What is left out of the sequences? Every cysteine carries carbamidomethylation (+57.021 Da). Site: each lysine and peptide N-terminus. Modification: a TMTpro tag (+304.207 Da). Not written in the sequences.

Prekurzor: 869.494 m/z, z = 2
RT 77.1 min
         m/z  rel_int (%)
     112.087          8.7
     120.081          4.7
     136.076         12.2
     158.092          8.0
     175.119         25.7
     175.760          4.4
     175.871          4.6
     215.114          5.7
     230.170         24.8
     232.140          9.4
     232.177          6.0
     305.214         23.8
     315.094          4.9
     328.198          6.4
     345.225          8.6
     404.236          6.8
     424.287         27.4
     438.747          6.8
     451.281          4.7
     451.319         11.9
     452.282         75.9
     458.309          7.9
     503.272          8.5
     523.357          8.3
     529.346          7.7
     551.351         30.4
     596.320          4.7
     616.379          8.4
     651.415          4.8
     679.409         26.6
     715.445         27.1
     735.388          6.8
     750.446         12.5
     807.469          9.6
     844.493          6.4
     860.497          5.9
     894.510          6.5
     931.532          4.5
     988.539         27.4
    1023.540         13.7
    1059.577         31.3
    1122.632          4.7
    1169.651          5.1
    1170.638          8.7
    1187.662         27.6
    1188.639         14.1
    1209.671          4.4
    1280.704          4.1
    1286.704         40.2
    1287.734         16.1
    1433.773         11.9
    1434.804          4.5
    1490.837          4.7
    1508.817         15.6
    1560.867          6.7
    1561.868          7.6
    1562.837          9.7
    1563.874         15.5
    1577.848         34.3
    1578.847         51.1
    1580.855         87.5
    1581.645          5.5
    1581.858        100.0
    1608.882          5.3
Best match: FVQAGSEVSALLGR 99%
Modified residues: only the fixed ones | Molecular formula: C71[13C]7H129N19[15N]2O23 | Calculated monoisotopic mass: 1736.9746 Da | Intensity explained: 48% | Cleavages seen: 13 of 13 | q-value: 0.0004 | Organism: Arabidopsis thaliana
Ions assigned:
imm. R-NH3 112.087
imm. F 120.081
y1-NH3 158.092
y1 175.119
y2-NH3 215.114
y2 232.140
tag ion 305.214
y3-NH3 328.198
y3 345.225
a1 424.287
b1 452.282
y4 458.309
a2 523.357
y5 529.346
b2 551.351
y6 616.379
a3 651.415
b3 679.409
y7 715.445
b4 750.446
b5 807.469
y8 844.493
precursor-H2O²⁺ 860.497
b6 894.510
y9 931.532
y10 988.539
b7 1023.540
y11 1059.577
y13 1286.704
b13 1563.874

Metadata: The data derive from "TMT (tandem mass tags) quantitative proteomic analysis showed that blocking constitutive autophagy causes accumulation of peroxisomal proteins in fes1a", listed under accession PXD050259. The sample was taken from Arabidopsis thaliana. The study asks how autophagy contributes to acquired thermotolerance in Arabidopsis lacking the HSP70 co-chaperone FES1a. atg7 and atg7 fes1a seedlings were heat-acclimated, exposed to lethal heat stress and allowed to recover for 24 h, with unstressed seedlings as controls, in three biological replicates. Proteomes were compared by TMT quantitative proteomics. Sample details: material: seedlings; medium: MS solid medium. The digesting enzyme was trypsin. The instrument in this experiment was Q Exactive HF; ions were fragmented by HCD.